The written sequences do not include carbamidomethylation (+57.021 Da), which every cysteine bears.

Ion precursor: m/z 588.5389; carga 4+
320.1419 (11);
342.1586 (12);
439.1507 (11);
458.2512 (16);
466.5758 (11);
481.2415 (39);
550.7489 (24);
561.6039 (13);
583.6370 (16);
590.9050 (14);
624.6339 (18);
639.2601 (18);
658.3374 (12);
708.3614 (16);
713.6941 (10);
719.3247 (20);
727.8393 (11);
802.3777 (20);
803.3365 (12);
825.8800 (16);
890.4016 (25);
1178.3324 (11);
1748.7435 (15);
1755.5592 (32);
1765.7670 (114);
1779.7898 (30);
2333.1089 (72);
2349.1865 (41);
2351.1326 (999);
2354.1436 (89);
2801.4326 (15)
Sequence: HELTPNEDEKQDK(+86.04)EIFHR
ID confidence: 0.35
Not ruled out: none close
Annotation:
| m/z | ion |
|---|---|
| 458.2512 | y6^2 |
| 481.2415 | b4 |
| 708.3614 | y10^2 |
| 825.8800 | b13^2 |
| 890.4016 | b14^2 |
| 1779.7898 | b14 |

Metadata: Sample origin: Mus musculus. The sample: material: kidney. Proteins were cut into peptides with trypsin. What were the spectra measured on? timsTOF Pro. Fragment peaks have been charge-reduced to 1+ wherever their charge could be determined.